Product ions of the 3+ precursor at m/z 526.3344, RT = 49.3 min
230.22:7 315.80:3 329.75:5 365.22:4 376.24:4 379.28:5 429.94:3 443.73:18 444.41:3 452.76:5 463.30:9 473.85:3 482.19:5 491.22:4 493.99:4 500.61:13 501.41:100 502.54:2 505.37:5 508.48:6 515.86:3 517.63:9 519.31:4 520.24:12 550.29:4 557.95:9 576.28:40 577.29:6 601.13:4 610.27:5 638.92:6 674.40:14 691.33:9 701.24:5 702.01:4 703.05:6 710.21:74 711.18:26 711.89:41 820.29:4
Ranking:
  [+229.1629]-AK[+229.1629]VEDISK[+229.1629] - 0.98
Formula: C62[13C]12H128N13[15N]3O20
Monoisotopic mass: 1575.9804 Da
Cleavages seen: 6 of 7
Protein's organism: Mus musculus
Neutral mass: 1575.981 Da
Order taken from the database: K2-V3
Identified fragments:
376.24: y(1)+
463.30: y(2)+
576.28: y(3)+
691.33: y(4)+
820.29: y(5)+
638.92: y(7)++
443.73: b(4)++
501.41: b(5)++
557.95: b(6)++
674.40: y(4)-NH3+
520.24: precursor-H2O+++
577.29: y(3)+ iso1

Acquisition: Source organism: Mus musculus. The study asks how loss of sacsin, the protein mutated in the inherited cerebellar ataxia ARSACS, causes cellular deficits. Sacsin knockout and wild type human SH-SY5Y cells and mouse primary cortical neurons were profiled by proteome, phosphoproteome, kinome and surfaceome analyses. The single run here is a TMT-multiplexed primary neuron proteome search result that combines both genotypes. Digested with trypsin. Fragmentation was carried out by CID. Low-resolution MS/MS; allow 0.5 m/z on fragment masses.